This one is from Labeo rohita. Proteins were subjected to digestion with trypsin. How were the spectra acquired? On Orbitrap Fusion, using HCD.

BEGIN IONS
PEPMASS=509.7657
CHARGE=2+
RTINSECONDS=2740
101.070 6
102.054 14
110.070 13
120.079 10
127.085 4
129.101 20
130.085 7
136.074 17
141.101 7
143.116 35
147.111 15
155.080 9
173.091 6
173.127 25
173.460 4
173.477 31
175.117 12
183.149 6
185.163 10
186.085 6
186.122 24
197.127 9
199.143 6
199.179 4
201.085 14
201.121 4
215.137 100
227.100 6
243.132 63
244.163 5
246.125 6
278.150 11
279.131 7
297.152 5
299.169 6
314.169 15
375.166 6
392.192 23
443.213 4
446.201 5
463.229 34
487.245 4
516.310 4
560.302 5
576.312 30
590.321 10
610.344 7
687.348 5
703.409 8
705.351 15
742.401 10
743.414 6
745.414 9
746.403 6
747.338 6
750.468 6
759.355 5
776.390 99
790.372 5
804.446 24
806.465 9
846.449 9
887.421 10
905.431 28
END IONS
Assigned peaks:
102.054	E immonium
129.101	y1-H2O
130.085	y1-NH3
147.111	y1
173.091	int(EA-CO)
186.085	int(AN)
201.085	int(EA)
215.137	a2
243.132	b2
278.150	y2
299.169	int(IAN)
314.169	b3
375.166	y3-NH3
392.192	y3
443.213	b4
446.201	y4-NH3
463.229	y4
576.312	y5
687.348	y6-H2O
705.351	y6
776.390	y7
887.421	y8-H2O
905.431	y8
Best candidate: LEAEIANMK
Certainty: high
Chemical formula: C43H75N11O15S
Error: +0.4 ppm
Bond coverage: 8 of 8